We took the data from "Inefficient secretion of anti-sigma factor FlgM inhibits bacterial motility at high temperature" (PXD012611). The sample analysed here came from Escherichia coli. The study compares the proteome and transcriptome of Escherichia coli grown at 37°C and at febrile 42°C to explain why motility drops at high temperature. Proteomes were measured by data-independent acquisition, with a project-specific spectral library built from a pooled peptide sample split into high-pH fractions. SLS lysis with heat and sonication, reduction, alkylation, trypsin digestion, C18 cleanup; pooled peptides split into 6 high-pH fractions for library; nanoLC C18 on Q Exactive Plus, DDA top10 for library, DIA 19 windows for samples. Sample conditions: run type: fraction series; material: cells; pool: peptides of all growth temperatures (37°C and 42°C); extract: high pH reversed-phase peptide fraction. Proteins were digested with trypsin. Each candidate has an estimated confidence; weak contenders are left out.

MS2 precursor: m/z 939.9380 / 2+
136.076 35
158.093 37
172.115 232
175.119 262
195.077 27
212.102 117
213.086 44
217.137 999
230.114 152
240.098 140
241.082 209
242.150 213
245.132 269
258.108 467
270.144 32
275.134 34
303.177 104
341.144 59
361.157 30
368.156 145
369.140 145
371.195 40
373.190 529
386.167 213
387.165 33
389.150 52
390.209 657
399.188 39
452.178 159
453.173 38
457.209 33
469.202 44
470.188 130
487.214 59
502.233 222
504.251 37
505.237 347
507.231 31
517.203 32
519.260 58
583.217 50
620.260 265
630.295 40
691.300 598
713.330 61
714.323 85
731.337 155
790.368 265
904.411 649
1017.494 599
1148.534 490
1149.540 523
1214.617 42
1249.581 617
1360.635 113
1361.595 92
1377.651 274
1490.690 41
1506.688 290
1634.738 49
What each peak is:
175.119	y1 +R
303.177	y3 +GA
390.209	y4 +S
505.237	y5 +N(deam)
620.260	y6 +D
691.300	y7 +A
790.368	y8 +V
904.411	y9 +N
1017.494	y10 +L
1148.534	y11 +M
1249.581	y12 +T
1377.651	y13 +Q
1506.688	y14 +E
1634.738	y15 +Q
245.132	b2 +MI
373.190	b3 +Q
502.233	b4 +E
630.295	b5 +Q
731.337	b6 +T
158.093	y1-NH3
713.330	b6-H2O
217.137	a2
212.102	int. QT-H2O
230.114	int. QT
240.098	int. QE-H2O
242.150	int. IQ
258.108	int. QE
368.156	int. QEQ-H2O
371.195	int. IQE
386.167	int. QEQ
487.214	int. QEQT
1149.540	y11 13C
Ranking:
1. MIQEQTMLNVADN(deam)SGAR | 99%
Formula: C75H127N23O29S2 | Monoisotopic mass: 1877.8611 Da | Protein match: Large ribosomal subunit protein uL14 (rplN, P0ADY5) | Protein positions: 1-17 | Protein's organism: Escherichia coli | Residues whose order the peaks leave open: M1-I2, G15-A16